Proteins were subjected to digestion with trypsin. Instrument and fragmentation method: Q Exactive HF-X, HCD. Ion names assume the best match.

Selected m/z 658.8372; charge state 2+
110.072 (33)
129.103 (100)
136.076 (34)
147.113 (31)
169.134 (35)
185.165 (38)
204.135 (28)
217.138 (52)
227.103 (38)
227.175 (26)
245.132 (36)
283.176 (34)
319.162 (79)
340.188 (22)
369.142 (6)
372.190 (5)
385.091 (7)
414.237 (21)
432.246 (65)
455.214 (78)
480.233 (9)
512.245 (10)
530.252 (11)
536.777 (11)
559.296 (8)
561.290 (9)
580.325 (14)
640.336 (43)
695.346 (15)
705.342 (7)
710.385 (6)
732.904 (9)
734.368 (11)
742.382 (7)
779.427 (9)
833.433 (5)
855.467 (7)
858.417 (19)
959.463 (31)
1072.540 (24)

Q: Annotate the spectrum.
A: 136.076 = immonium Y, 217.138 = a2, 245.132 = b2, 480.233 = y7^2+, 536.777 = y8^2+, 580.325 = y4, 695.346 = y5, 858.417 = y6, 959.463 = y7, 1072.540 = y8

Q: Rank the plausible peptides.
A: LMLTYDYNKR
Conf.: confident
Alternatives: none close

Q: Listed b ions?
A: b2.